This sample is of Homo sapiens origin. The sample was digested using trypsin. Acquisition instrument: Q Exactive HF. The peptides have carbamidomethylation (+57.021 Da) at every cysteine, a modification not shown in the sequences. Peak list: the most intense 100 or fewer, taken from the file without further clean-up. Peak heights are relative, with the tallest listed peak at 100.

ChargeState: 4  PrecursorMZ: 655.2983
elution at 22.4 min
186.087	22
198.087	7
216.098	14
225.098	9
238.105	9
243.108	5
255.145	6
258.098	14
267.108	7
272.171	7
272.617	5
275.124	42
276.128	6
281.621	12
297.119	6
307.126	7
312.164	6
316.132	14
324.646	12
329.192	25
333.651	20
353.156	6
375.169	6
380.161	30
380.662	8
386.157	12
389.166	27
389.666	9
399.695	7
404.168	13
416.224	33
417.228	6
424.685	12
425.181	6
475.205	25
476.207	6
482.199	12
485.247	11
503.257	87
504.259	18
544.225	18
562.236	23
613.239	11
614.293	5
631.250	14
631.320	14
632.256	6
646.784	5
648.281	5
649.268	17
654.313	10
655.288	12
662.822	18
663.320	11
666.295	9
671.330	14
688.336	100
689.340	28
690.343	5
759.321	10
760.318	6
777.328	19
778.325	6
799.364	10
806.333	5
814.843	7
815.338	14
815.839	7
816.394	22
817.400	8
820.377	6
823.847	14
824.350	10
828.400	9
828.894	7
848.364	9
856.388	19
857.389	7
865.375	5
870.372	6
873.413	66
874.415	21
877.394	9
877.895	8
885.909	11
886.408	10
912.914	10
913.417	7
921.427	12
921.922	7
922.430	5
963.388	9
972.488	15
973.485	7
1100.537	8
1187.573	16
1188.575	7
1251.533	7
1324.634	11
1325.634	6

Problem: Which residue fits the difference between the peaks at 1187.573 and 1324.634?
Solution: The difference is 137.061, which corresponds to histidine (H), residue mass 137.059.

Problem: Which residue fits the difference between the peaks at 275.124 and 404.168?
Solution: The peaks are 129.044 apart, matching glutamate (E) with residue mass 129.043.

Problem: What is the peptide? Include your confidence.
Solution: HHEASSQADSSR[Deamidated]HSQVGQGQSSGPR (very likely)

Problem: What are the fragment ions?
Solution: y2 +PR (272.171); y3 +G (329.192); y4 +S (416.224); y5 +S (503.257); y6 +Q (631.320); y7 +G (688.336); y8 +Q (816.394); y9 +G (873.413); y10 +V (972.488); y11 +Q (1100.537); y12 +S (1187.573); y13 +H (1324.634); y13 2+ (662.822); y16 2+ +SSR[Deamidated] (828.400); y17 2+ +D (885.909); y18 2+ +A (921.427); b2 +HH (275.124); b3 +E (404.168); b4 +A (475.205); b4 2+ (238.105); b5 +S (562.236); b5 2+ (281.621); b6 +S (649.268); b7 +Q (777.328); b7 2+ (389.166); b8 +A (848.364); b8 2+ (424.685); b9 +D (963.388); b9 2+ (482.199); b15 2+ (823.847); y2-NH3 (255.145); y3-NH3 (312.164); y5-H2O (485.247); y6-NH3 (614.293); y8-NH3 (799.364); y8-H2O 2+ (399.695); y9-NH3 (856.388); y17-NH3 2+ (877.394); y18-NH3 2+ (912.914); b3-H2O (386.157); b5-H2O (544.225); b5-H2O 2+ (272.617); b6-H2O 2+ (316.132); b7-H2O (759.321); b7-H2O 2+ (380.161); b15-H2O 2+ (814.843); b15-NH3 2+ (815.338); int GQ (186.087); int SQ-H2O (198.087); int SQ (216.098); int HS (225.098); int GQG (243.108); int HE (267.108); int HSQ (353.156); b2 13C (276.128); b7-H2O 2+ 13C (380.662); b7 2+ 13C (389.666); y4 13C (417.228); b4 13C (476.207); y5 13C (504.259); y13 2+ 13C (663.320); y7 13C (689.340); y7 13C2 (690.343); b7-H2O 13C (760.318); b7 13C (778.325); b15-NH3 2+ 13C (815.839); y8 13C (817.400); b15 2+ 13C (824.350); y9-NH3 13C (857.389); y9 13C (874.415); y17-NH3 2+ 13C (877.895); y17 2+ 13C (886.408); y18-NH3 2+ 13C (913.417); y18 2+ 13C (921.922); y18 2+ 13C2 (922.430); y10 13C (973.485); y12 13C (1188.575); y13 13C (1325.634)

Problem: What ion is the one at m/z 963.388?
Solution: The m/z 963.388 peak is b9, meaning the first 9 residues (HHEASSQAD), charge 1+.

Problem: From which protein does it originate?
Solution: Filaggrin (FLG, P20930), residues 588 to 612.